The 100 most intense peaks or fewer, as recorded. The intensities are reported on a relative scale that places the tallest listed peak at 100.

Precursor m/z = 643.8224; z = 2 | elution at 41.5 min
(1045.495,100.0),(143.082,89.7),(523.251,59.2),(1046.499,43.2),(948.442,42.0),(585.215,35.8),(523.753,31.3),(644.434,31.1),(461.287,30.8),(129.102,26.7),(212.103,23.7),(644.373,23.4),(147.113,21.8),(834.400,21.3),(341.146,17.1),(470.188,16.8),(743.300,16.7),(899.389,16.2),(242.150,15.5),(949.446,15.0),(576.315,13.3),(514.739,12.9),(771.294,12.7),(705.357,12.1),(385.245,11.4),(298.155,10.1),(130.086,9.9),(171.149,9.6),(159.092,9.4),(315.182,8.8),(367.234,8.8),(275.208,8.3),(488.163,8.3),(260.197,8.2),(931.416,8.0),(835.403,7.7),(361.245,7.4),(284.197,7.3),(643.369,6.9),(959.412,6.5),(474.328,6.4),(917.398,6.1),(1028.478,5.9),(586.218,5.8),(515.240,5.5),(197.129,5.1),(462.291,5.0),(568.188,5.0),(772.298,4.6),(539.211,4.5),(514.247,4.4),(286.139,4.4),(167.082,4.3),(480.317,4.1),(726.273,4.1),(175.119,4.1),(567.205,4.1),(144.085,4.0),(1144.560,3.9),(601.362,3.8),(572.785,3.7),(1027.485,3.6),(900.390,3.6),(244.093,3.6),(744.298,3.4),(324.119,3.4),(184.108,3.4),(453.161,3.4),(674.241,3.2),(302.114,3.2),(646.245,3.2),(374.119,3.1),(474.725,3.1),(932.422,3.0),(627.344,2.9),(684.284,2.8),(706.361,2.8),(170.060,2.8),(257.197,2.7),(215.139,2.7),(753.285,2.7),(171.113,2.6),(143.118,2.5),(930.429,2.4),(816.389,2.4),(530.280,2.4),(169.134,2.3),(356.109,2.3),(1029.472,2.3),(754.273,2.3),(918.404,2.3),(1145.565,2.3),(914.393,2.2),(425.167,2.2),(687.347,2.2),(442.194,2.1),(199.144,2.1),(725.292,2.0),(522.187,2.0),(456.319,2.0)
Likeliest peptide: [Carbamyl]-VVPNEEDWKK
Estimated probability: 99%
Modified residues: carbamylation on the N-terminus; Chemical formula: C57H87N15O19; Error: -0.0 ppm; Share of listed intensity explained: 74%; From protein: Heterogeneous nuclear ribonucleoprotein U-like protein 2 (HNRNPUL2, Q1KMD3); Protein positions: 562-571; Protein's organism: Homo sapiens; Neutral mass: 1285.630 Da; Residues the ladder does not order: none
Identified fragments: [(129.10, "y(1)-H2O"), (130.09, "y(1)-NH3"), (143.08, "b(1)"), (144.09, "b(1) 13C"), (147.11, "y(1)"), (159.09, "Imm-W"), (169.13, "internal-VP-CO"), (184.11, "internal-PN-CO"), (197.13, "internal-VP"), (212.10, "internal-PN"), (242.15, "b(2)"), (244.09, "internal-NE"), (257.20, "y(2)-H2O"), (275.21, "y(2)"), (302.11, "internal-DW"), (315.18, "internal-WK"), (341.15, "internal-PNE"), (356.11, "internal-EED-H2O"), (374.12, "internal-EED"), (461.29, "y(3)"), (462.29, "y(3) 13C"), (470.19, "internal-PNEE"), (474.73, "y(7)²⁺"), (488.16, "internal-NEED"), (514.25, "y(8)-H2O²⁺"), (514.74, "y(8)-NH3²⁺"), (515.24, "y(8)-NH3²⁺ 13C"), (523.25, "y(8)²⁺"), (523.75, "y(8)²⁺ 13C"), (572.79, "y(9)²⁺"), (576.32, "y(4)"), (585.22, "internal-PNEED"), (586.22, "internal-PNEED 13C"), (687.35, "y(5)-H2O"), (705.36, "y(5)"), (706.36, "y(5) 13C"), (771.29, "internal-PNEEDW"), (772.30, "internal-PNEEDW 13C"), (816.39, "y(6)-H2O"), (834.40, "y(6)"), (835.40, "y(6) 13C"), (930.43, "y(7)-H2O"), (931.42, "y(7)-NH3"), (932.42, "y(7)-NH3 13C"), (948.44, "y(7)"), (949.45, "y(7) 13C"), (1027.49, "y(8)-H2O"), (1028.48, "y(8)-NH3"), (1045.50, "y(8)"), (1046.50, "y(8) 13C"), (1144.56, "y(9)"), (1145.57, "y(9) 13C")]

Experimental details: The sample was taken from Homo sapiens. The sample: clinical group: histologically normal; time: adult; material: CD4+ T cells; extract: basic reversed-phase peptide fractionation; method: basic reversed-phase fractionation, LTQ Orbitrap Elite; fraction: 21. For these spectra the fragmentation method was HCD.